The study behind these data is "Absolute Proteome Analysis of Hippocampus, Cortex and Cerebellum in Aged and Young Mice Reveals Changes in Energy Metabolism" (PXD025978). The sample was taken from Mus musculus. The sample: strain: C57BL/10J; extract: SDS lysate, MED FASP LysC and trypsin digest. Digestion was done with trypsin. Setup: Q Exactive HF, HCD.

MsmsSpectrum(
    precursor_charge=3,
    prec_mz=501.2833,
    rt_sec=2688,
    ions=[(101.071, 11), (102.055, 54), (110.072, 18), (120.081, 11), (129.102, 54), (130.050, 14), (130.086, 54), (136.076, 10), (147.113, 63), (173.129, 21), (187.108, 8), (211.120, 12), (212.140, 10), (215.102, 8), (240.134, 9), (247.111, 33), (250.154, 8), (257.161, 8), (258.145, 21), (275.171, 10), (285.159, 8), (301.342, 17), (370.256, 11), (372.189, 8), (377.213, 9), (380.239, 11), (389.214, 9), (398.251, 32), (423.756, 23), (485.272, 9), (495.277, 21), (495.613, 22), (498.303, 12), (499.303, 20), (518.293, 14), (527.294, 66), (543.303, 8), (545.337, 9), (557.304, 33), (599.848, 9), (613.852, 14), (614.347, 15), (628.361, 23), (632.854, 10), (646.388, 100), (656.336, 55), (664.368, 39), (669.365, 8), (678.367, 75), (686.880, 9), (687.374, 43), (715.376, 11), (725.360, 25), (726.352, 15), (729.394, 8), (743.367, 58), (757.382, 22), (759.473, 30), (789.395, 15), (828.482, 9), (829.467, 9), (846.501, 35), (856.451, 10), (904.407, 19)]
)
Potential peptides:
  ARGLEESITRLEK (secure)
Theoretical neutral mass: 1500.8260 Da
Precursor mass error: +1.4 ppm
Cleavages seen: 9 of 12
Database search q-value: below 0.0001
Measured neutral mass: 1500.828 Da
Order taken from the database: A1-L4
Annotation:
m/z 102.055: imm E
m/z 129.102: y1-H2O
m/z 130.086: y1-NH3
m/z 147.113: y1
m/z 211.120: b2-NH3
m/z 258.145: y2-H2O
m/z 370.256: a4
m/z 372.189: b7^2
m/z 380.239: y6^2
m/z 398.251: b4
m/z 423.756: y7^2
m/z 495.277: p-H2O^3
m/z 495.613: p-H2O^3 iso1
m/z 527.294: b5
m/z 545.337: y4
m/z 557.304: b10^2
m/z 613.852: b11^2
m/z 646.388: y5
m/z 656.336: b6
m/z 669.365: b12-H2O^2
m/z 678.367: b12^2
m/z 715.376: a7
m/z 725.360: b7-H2O
m/z 743.367: b7
m/z 759.473: y6
m/z 846.501: y7
m/z 856.451: b8